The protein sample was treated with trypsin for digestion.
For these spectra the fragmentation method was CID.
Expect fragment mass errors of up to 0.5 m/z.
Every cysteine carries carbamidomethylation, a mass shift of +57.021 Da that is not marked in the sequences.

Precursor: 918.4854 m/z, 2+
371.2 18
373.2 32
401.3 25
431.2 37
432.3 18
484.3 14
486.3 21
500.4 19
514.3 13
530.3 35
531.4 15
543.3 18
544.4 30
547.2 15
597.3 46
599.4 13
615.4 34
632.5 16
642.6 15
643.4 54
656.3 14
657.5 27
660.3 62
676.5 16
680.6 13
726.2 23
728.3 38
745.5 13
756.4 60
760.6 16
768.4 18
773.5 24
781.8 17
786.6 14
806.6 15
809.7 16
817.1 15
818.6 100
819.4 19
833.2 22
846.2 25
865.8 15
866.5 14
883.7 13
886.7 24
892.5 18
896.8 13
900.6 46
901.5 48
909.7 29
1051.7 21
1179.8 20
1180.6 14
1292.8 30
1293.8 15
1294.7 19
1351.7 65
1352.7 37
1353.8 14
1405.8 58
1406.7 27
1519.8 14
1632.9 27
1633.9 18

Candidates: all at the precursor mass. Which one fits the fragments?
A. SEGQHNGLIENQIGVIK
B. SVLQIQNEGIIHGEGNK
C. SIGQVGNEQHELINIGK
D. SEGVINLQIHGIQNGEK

It's C: SIGQVGNEQHELINIGK. b and y ions with a match: 4 for A, 1 for B, 18 for C and 4 for D.

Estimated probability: 99%
Labelled peaks: 431.2 = y4; 514.3 = a6; 544.4 = y5; 656.3 = b7; 657.5 = y6; 676.5 = y12++; 726.2 = y13++; 760.6 = b14++; 768.4 = b8-NH3; 786.6 = y7; 817.1 = b15++; 818.6 = y15++; 909.7 = prec-H2O++; 1051.7 = y9; 1180.6 = y10; 1292.8 = b12; 1293.8 = b12 iso1; 1294.7 = y11; 1351.7 = y12; 1352.7 = y12 iso1; 1405.8 = b13; 1406.7 = b13 iso1; 1519.8 = b14; 1632.9 = b15; 1633.9 = b15 iso1